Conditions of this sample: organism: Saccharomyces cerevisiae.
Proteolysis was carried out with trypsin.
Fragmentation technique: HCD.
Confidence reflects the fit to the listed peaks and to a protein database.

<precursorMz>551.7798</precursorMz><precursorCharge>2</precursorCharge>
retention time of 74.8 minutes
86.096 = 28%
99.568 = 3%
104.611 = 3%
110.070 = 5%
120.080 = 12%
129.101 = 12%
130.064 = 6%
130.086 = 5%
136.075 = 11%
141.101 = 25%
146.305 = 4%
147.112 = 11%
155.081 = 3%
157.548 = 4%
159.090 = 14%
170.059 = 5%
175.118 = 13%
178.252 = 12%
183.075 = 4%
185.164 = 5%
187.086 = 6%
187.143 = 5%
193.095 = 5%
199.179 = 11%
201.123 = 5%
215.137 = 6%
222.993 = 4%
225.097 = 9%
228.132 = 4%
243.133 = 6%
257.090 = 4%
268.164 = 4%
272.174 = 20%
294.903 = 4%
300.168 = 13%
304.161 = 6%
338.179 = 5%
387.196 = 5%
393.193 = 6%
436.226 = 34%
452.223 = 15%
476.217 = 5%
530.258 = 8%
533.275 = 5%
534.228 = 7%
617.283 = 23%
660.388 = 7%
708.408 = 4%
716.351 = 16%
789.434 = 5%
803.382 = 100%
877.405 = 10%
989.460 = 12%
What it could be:
1. IWSVSPEER - 99%
Modified residues: none; Calculated monoisotopic mass: 1101.5455 Da; Bond coverage: 6 of 8; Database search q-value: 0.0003
Interpreted peaks:
175.118  y1
304.161  y2
617.283  y5
716.351  y6
803.382  y7
989.460  y8
300.168  b2
387.196  b3
393.193  y7-H2O^2
272.174  a2
86.096  imm. L/I
159.090  imm. W